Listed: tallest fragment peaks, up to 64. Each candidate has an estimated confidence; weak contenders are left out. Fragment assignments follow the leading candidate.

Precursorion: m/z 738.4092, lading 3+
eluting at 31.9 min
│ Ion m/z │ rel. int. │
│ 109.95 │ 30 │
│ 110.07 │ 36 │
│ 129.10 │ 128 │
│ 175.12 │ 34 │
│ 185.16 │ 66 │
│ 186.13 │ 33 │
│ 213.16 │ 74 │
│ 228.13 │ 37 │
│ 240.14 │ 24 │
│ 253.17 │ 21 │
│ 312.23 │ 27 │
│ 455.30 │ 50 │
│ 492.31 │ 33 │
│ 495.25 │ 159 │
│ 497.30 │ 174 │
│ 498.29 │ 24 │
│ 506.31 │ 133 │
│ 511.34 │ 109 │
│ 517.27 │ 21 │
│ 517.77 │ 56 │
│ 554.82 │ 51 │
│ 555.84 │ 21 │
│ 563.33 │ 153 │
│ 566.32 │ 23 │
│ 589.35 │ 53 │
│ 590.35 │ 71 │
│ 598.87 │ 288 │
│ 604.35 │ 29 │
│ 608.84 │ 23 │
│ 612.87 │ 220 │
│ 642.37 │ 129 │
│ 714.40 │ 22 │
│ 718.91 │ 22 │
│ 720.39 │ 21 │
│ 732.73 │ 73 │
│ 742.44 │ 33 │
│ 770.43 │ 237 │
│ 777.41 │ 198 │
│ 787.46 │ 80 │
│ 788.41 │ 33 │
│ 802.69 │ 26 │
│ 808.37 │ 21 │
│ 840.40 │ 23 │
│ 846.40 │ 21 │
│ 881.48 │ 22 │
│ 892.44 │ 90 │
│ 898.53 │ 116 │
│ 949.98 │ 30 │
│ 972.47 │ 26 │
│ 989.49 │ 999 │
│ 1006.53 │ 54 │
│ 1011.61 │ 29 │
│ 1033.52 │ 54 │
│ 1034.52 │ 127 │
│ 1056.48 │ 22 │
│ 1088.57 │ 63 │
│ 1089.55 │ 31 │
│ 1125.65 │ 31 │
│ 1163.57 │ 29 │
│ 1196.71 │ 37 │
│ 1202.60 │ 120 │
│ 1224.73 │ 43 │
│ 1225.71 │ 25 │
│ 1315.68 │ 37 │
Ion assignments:
  175.12 y1
  589.35 y5
  720.39 y6
  777.41 y7
  892.44 y8
  989.49 y9
  495.25 y9^2
  1088.57 y10
  1202.60 y11
  1315.68 y12
  511.34 b4
  642.37 b5
  770.43 b6
  898.53 b7
  1011.61 b8
  506.31 b8^2
  1125.65 b9
  563.33 b9^2
  1224.73 b10
  612.87 b10^2
  718.91 b12^2
  972.47 y9-NH3
  253.17 b2-NH3
  497.30 b8-H2O^2
  554.82 b9-NH3^2
  604.35 b10-NH3^2
  742.44 a6
  732.73 parent-NH3^3
  228.13 int. LN
  455.30 int. KLNV
Candidate peptides:
* LRQIMQKLNVPDGMGIIMR	secure, 99%
Mods: none | Monoisotopic mass: 2212.2007 Da | Error: +2.3 ppm | Explained intensity: 68% | Backbone bonds with an ion: 12 of 18 | Precursor neutral mass: 2212.206 Da | Stretches of unproven order: L1-I4, G15-M18

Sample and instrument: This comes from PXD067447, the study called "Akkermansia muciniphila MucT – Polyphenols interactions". Derived from Akkermansia muciniphila ATCC BAA-835. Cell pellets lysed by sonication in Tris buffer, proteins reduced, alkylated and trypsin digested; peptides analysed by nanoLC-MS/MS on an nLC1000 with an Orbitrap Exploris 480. Sample conditions: strain: MucT (ATCC BAA-835); material: cells; medium: basal medium; treatment: vehicle control; time: 21 h. Digestion of the proteins employed trypsin. MS2 spectra: HCD, acquired on Orbitrap Exploris 480.